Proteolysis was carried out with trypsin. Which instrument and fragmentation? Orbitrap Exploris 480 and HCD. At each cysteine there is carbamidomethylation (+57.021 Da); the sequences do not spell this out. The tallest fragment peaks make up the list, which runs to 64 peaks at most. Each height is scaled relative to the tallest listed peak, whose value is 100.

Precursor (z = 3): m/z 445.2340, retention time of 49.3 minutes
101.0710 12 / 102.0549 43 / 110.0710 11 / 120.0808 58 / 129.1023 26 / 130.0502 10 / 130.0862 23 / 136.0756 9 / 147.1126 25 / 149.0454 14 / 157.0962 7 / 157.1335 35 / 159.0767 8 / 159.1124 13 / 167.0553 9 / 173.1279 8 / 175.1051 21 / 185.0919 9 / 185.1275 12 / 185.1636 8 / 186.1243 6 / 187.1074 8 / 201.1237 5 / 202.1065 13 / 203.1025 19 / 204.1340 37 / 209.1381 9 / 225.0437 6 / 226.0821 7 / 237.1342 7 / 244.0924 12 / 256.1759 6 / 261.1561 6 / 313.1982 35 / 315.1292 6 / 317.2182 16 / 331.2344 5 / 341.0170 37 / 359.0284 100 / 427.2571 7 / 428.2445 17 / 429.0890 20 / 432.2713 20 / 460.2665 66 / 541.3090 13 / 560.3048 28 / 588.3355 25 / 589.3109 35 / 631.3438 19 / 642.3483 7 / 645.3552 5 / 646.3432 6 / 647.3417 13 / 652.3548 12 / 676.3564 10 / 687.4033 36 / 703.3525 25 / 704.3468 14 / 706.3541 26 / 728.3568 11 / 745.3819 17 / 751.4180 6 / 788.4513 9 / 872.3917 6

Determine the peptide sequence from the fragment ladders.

Charge 3+ and m/z 445.2340 put the neutral mass of the precursor at 1332.680 Da.

y series, read from the C-terminus, starting from water plus a proton (19.018):
y1 147.1126: +128.0948 = K
y2 204.1340: +57.0214 = G
y3 317.2182: +113.0842 = L/I
y5 560.3048: +243.0866 = a gap that may be D + Q, or E + N, or G + W (this step gives no order)
y6 631.3438: +71.0390 = A
y7 745.3819: +114.0381 = N
From: last y ion; to: whole peptide (MH+); difference: 588.31 = an unread stretch

b ions, from the N-terminus, starting at a proton (1.007):
b2 256.1759: +255.1686 = a gap that may be R + V (this step gives no order)
b3 313.1982: +57.0223 = G
b4 460.2665: +147.0683 = F
b5 589.3109: +129.0444 = E
b6 703.3525: +114.0416 = N

That gives [255.1686]GFENA[243.0866]LGK; these steps do not settle the rest. L stands for leucine or isoleucine, which have the same mass.

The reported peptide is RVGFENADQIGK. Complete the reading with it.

RV weighs 255.170, for the gap of 255.1686.
DQ weighs 243.086, for the gap of 243.0866.
Peptide mass: 1332.679 Da (calculated).

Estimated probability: 99%
Ion assignments: 101.0710 = immonium Q, 102.0549 = immonium E, 120.0808 = b2-NH3²⁺, 129.1023 = y1-H2O, 130.0862 = y1-NH3, 147.1126 = y1, 159.1124 = y3²⁺, 186.1243 = y2-H2O, 187.1074 = y2-NH3, 204.1340 = y2, 256.1759 = b2, 313.1982 = b3, 315.1292 = internal-ENA, 317.2182 = y3, 432.2713 = a4, 460.2665 = b4, 560.3048 = y5, 589.3109 = b5, 631.3438 = y6, 703.3525 = b6, 728.3568 = y7-NH3, 745.3819 = y7, 872.3917 = b8-NH3
Another precursor seems to contribute: TTVDAAALK/2 at m/z 445.25, with 203.1025 = b2, 331.2344 = y3, 588.3355 = y6, 687.4033 = y7, 788.4513 = y8